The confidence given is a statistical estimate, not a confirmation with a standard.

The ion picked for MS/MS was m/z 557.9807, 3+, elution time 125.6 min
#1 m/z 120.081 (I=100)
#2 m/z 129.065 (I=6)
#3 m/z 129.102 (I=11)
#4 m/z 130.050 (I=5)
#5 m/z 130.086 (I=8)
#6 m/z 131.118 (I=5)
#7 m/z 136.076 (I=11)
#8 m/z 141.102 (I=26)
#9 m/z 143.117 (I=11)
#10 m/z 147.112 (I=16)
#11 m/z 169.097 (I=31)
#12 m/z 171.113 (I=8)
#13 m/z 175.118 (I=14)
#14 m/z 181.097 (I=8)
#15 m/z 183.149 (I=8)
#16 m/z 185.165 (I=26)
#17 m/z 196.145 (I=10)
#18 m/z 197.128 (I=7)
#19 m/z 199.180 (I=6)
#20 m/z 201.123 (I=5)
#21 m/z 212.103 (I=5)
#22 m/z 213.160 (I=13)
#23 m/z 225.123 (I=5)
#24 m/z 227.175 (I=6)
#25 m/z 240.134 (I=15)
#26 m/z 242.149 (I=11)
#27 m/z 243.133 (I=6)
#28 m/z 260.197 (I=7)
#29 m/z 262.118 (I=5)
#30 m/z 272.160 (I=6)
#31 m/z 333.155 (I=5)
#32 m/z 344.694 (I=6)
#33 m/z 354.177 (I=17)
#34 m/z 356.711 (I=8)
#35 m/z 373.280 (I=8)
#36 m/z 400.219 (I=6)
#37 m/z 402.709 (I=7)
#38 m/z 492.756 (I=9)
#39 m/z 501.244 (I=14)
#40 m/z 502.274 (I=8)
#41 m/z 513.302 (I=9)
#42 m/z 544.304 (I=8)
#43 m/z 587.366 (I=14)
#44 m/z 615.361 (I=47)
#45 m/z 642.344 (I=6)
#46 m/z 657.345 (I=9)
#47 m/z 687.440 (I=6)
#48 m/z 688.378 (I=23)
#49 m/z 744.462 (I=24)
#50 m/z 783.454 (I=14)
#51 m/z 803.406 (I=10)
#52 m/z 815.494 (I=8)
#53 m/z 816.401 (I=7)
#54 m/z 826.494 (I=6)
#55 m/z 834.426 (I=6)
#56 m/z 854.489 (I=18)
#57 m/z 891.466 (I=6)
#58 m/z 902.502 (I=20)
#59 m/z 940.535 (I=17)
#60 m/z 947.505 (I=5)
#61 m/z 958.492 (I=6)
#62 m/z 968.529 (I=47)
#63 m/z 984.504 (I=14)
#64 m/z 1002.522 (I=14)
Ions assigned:
mz,ion
129.10,y1-18
130.09,y1-17
147.11,y1
225.12,b2-17
242.15,b2
260.20,y2
373.28,y3
400.22,b4
513.30,b5
642.34,b6
687.44,y6
744.46,y7
815.49,y8
Proposed peptide: LQTGIEQSAGNSILIK 90%
PTMs: none | Chemical formula: C72H126N20O25 | Calculated mass: 1670.9203 Da | Explained intensity: 15% | Order taken from the database: L1-Q2, T3-G4, Q7-S8, N11-I13

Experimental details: Species of origin: Phormidium sp. OSCR. Cell pellets lysed in SDT buffer with bead beating and heating; FASP tryptic digestion; nanoLC on 50 cm PepMap C18 column, 260 min gradient, Q Exactive Plus Orbitrap; 13C/12C of peptides by Calis-p. Sample details: material: cell pellet; treatment: 13C-bicarbonate (2% 13C); setting: stirred photobioreactor, 16:8 h light:dark. Enzymatic digestion was performed using trypsin. Fragmentation | HCD.